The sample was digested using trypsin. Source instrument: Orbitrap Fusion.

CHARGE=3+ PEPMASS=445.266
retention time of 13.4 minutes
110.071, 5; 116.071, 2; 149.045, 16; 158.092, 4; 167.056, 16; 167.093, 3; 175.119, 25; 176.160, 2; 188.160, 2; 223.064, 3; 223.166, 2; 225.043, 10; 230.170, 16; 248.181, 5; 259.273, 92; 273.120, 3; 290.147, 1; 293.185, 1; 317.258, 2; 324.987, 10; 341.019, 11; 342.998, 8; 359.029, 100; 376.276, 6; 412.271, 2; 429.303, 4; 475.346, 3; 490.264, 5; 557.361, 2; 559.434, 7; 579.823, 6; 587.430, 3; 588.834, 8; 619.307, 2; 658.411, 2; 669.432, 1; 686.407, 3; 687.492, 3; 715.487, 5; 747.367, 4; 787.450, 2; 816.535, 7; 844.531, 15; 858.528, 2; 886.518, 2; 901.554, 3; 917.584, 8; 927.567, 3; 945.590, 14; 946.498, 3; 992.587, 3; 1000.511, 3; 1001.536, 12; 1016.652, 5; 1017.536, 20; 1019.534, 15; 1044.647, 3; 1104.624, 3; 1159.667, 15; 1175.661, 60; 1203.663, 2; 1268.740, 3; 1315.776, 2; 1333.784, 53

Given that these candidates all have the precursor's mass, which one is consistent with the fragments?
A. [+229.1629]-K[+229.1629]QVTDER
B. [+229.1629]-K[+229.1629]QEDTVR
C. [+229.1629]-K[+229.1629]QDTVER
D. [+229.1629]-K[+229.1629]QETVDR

(D)

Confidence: confident, 99%
Identified fragments: 175.12 y1, 290.15 y2, 490.26 y4, 619.31 y5, 747.37 y6, 587.43 b1, 715.49 b2, 844.53 b3, 1044.65 b5, 1159.67 b6, 158.09 y1-NH3, 273.12 y2-NH3, 927.57 b4-H2O, 559.43 a1, 687.49 a2, 816.54 a3, 1016.65 a5, 1333.78 parent, 230.17 intact tag